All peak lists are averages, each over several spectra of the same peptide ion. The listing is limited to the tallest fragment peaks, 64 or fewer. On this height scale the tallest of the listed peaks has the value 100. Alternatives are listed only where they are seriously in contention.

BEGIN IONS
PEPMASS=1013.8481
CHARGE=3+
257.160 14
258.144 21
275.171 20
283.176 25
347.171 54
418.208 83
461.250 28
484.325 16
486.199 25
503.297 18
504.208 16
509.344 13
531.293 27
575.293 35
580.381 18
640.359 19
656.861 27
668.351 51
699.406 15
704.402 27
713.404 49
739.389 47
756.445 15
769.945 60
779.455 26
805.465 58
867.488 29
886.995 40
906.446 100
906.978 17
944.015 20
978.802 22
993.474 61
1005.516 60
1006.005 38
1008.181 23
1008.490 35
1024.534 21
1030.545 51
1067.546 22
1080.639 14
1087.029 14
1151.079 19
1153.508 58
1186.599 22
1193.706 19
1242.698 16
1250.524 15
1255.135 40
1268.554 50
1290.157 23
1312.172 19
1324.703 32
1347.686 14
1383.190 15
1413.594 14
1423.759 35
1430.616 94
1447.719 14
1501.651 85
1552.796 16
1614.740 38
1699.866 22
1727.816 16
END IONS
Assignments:
257.160	y2-H2O
258.144	y2-NH3
275.171	y2
283.176	internal-PGK
347.171	b3
418.208	b4
461.250	y3
503.297	a5
509.344	internal-PGKLL
531.293	b5
575.293	y4
580.381	internal-PGKLLA
640.359	a6
656.861	b12^2+
668.351	b6
704.402	b13-H2O^2+
713.404	b13^2+
739.389	b7
769.945	b14^2+
805.465	b15^2+
867.488	b8
886.995	b16^2+
906.446	y7
944.015	b17^2+
993.474	y8
1008.181	prec-NH3^3+
1030.545	b9
1067.546	b19^2+
1087.029	y18^2+
1151.079	y19^2+
1153.508	y9
1186.599	y20^2+
1250.524	y10-NH3
1255.135	y21^2+
1290.157	b23^2+
1383.190	b24^2+
1413.594	y11-NH3
1430.616	y11
1501.651	y12
1614.740	y13
1727.816	y14
Peptide: FAQAIHAKYPGKLLAYNC[+57.0215]SPSFNWQK (firm)
PTMs: carbamidomethylation on C18
Molecular formula: C142H207N37O36S
Share of listed intensity explained: 73%
Cleavages seen: 18 of 25
From protein: Isocitrate lyase (aceA, P0A9G6)
Taxon: Escherichia coli
Order not fixed by the main ion series: F1-Q3, P10-K12, P20-F22, Q25-K26

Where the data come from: Organism: Escherichia coli. Spectra were acquired by HCD fragmentation.